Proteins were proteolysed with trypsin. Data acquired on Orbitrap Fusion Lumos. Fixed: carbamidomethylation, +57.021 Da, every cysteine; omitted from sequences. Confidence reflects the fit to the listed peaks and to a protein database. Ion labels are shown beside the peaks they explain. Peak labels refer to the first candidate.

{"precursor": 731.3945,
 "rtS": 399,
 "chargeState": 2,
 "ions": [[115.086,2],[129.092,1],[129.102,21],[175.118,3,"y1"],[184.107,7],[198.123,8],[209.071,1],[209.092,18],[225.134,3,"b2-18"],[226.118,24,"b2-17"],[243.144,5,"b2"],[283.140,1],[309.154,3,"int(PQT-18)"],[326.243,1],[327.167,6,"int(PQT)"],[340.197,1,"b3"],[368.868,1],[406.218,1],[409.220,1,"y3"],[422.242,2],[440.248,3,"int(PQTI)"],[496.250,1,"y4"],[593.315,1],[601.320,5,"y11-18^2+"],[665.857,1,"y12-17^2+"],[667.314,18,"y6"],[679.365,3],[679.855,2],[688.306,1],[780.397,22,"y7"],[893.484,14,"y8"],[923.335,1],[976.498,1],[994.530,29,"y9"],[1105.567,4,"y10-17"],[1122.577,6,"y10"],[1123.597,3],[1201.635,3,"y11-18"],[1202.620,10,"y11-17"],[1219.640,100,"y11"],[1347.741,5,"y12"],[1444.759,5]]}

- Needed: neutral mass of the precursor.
  That works out to 1460.774 Da: (m/z − 1.00728) × 2.

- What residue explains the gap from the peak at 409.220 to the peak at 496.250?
  Peak-to-peak difference 87.030; matches serine (S), residue mass 87.032.

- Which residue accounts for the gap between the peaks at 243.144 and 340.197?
  The residue mass of proline (P) is 97.053, which matches the gap of 97.053.

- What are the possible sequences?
  NKPQTILGNSSFR
Match confidence: 0.99

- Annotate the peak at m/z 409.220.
  At m/z 409.220 the ion is y3, which denotes the last 3 residues (SFR), charge 1+.

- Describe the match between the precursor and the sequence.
  Calculation gives m/z 731.3941, hence an error of +0.6 ppm.

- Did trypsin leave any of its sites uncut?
  No missed sites.

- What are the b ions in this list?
  b2 and b3.